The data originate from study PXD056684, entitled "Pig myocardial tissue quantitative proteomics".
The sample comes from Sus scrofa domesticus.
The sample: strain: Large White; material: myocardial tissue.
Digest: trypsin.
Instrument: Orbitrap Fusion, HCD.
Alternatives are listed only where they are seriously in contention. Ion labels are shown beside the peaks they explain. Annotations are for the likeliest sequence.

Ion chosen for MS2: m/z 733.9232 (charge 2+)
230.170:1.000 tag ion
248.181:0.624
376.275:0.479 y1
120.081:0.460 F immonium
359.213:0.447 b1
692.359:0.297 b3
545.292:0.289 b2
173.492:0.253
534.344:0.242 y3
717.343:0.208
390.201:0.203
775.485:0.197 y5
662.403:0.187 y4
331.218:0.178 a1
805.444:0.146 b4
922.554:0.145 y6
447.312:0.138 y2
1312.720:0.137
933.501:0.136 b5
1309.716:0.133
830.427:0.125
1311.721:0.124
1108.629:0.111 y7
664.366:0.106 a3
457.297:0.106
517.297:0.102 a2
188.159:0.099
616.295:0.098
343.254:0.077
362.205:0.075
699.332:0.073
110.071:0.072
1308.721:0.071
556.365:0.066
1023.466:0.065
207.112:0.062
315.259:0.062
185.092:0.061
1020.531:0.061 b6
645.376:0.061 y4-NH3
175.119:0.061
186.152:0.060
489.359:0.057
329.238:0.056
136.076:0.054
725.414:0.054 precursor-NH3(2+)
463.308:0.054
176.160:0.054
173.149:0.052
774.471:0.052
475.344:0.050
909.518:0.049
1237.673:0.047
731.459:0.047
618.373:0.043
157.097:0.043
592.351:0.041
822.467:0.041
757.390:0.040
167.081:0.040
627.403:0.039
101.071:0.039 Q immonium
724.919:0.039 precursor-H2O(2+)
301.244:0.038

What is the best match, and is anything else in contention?
[TMT6plex]-EWFLQSAK[TMT6plex] - secure